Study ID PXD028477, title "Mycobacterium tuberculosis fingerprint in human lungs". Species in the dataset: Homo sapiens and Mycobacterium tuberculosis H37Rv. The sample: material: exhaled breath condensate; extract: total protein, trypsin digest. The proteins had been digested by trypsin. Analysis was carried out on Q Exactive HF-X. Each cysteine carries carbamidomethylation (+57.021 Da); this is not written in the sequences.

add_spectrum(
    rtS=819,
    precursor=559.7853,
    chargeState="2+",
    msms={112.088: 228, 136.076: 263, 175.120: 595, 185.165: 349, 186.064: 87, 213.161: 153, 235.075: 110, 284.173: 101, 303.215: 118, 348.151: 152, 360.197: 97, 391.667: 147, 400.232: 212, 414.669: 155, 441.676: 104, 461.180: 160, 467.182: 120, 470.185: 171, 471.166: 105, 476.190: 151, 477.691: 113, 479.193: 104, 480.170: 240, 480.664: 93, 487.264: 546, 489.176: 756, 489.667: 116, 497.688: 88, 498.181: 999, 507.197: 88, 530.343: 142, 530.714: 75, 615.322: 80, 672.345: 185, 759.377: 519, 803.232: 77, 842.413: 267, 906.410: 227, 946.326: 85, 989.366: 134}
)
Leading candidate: LVM[+15.9949]SGQPASGR, 99%
Modified residues: oxidation on M3
Calculated monoisotopic mass: 1117.5550 Da
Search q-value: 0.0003
Organism: Mycobacterium tuberculosis
Precursor neutral mass: 1117.556 Da
Labelled peaks: 175.120 (y1); 487.264 (y5); 615.322 (y6); 672.345 (y7); 759.377 (y8); 906.410 (y9); 213.161 (b2); 360.197 (b3); 842.413 (y9-CH4SO); 185.165 (a2); 112.088 (imm(R-NH3))